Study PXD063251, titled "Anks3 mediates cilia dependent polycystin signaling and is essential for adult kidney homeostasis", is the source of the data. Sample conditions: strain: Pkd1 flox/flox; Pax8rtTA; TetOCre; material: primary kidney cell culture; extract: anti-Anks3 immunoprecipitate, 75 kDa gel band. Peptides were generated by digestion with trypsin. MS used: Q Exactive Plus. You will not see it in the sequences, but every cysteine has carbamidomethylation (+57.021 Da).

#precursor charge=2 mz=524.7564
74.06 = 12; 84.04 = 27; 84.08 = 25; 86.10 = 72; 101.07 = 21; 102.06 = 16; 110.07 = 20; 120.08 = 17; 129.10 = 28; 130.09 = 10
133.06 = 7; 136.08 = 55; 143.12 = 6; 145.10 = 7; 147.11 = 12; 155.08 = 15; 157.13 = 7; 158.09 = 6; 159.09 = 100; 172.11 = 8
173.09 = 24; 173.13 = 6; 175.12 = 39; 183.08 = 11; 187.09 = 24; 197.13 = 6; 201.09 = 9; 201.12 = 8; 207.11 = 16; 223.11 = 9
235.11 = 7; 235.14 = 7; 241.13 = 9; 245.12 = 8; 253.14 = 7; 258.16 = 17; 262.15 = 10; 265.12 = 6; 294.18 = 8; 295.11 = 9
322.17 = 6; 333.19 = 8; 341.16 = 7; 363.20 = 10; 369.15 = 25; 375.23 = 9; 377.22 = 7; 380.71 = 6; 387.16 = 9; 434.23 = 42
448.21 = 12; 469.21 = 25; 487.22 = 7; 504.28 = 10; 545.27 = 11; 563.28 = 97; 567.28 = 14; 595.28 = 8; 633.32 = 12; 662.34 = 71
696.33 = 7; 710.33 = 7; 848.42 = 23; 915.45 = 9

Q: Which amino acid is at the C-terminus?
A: R, arginine.

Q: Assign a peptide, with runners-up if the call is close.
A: EAWVEATSR [very high, 99%]

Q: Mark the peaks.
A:
175.12	y(1)
262.15	y(2)
363.20	y(3)
434.23	y(4)
563.28	y(5)
662.34	y(6)
848.42	y(7)
201.09	b(2)
387.16	b(3)
158.09	y(1)-NH3
245.12	y(2)-NH3
545.27	y(5)-H2O
183.08	b(2)-H2O
369.15	b(3)-H2O
102.06	a(1)
173.09	a(2)
74.06	imm. T
84.04	imm. E-H2O
159.09	imm. W

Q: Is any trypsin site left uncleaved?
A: Zero.